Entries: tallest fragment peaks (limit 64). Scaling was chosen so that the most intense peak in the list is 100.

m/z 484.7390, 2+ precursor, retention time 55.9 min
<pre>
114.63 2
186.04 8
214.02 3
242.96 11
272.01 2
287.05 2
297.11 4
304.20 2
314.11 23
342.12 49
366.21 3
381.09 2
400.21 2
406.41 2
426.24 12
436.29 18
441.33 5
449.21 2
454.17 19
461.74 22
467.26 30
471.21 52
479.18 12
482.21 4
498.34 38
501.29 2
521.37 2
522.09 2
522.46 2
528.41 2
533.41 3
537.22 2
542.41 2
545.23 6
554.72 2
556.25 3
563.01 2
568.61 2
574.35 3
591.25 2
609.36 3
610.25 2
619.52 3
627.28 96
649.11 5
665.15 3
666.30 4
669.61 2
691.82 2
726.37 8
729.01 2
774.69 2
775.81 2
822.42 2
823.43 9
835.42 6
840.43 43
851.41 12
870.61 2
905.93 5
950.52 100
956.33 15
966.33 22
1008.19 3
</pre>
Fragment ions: 304.20: y(2) +WV, 441.33: y(3) +H, 498.34: y(4) +G, 627.28: y(5) +E, 314.11: y(5)²⁺, 726.37: y(6) +V, 840.43: y(7) +N, 242.96: b(3) +GAN, 342.12: b(4) +V, 471.21: b(5) +E, 851.41: b(8) +GHW, 426.24: b(8)²⁺, 609.36: y(5)-H2O, 822.42: y(7)-H2O, 454.17: b(5)-NH3, 823.43: y(7)-NH3 or a(8)
Call: GANVEGHWV
Est. probability: 0.99
Calculated monoisotopic mass: 967.4512 Da | Precursor error: +12.7 ppm | Intensity explained: 54% | Backbone bonds with an ion: 7 of 8 | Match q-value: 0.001 | Order not fixed by the main ion series: G1-A2

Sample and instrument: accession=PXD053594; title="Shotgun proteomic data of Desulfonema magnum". Material from Desulfonema magnum str. Montpellier was analysed. Sample conditions: material: cells; medium: propionate; extract: whole-cell lysate, in-solution tryptic digest (shotgun). Proteins were proteolysed with trypsin. The measurements were made on Bruker Daltonics amaZon series. Fragment m/z values are accurate only to about 0.5.